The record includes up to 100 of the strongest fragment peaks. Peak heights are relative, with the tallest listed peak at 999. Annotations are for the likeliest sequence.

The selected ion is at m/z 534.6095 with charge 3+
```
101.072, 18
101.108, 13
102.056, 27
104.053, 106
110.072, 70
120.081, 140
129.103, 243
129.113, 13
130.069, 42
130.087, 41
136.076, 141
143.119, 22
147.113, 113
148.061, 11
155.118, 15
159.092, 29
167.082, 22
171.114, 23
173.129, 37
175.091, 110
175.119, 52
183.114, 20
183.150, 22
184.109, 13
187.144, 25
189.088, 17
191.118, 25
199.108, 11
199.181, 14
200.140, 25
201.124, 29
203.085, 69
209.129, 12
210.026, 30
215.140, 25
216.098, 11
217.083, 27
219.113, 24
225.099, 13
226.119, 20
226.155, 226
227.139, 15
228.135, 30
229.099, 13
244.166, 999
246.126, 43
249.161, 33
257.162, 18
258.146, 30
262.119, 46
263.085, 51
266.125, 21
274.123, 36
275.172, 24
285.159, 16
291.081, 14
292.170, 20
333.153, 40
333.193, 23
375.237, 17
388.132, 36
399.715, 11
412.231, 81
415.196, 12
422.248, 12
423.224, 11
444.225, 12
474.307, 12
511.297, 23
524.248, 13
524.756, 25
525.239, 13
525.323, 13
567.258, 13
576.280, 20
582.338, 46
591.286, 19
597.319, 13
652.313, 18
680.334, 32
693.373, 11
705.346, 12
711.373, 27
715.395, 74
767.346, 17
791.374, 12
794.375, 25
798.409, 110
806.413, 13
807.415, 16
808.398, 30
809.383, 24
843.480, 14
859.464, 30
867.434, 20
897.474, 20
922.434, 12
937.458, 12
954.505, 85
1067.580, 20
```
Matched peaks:
- 147.113: y(1) +K
- 275.172: y(2) +Q
- 412.231: y(3) +H
- 511.297: y(4) +V
- 582.338: y(5) +A
- 711.373: y(6) +E
- 798.409: y(7) +S
- 399.715: y(7)++
- 897.474: y(8) +V
- 954.505: y(9) +G
- 1067.580: y(10) +L
- 203.085: b(2) +MA
- 274.123: b(3) +A
- 705.346: b(7)
- 129.103: y(1)-H2O
- 130.087: y(1)-NH3
- 257.162: y(2)-H2O
- 258.146: y(2)-NH3
- 693.373: y(6)-H2O
- 937.458: y(9)-NH3
- 175.091: a(2)
- 246.126: a(3)
- 101.072: immonium Q
- 101.108: immonium K
- 102.056: immonium E
- 104.053: immonium M
- 110.072: immonium H
- 120.081: immonium F
Leading candidate: MAAFNLGVSEAVHQK (confidence 0.99)
Modified residues: none
Elemental formula: C70H112N20O21S
Calculated mass: 1600.8032 Da
Intensity explained: 35%
Precursor neutral mass: 1600.807 Da

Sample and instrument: Origin (species): Dreissena rostriformis bugensis. Digestive gland lysed in urea/thiourea/CHAPS buffer, sonicated, reduced, alkylated and trypsin-digested in solution; nano-LC on PepMap C18 (50 cm) with 170 min gradient; Q Exactive HF-X data-dependent acquisition, top 15. Conditions of this sample: material: digestive gland. The digesting enzyme was trypsin. The instrument in this experiment was Q Exactive HF-X.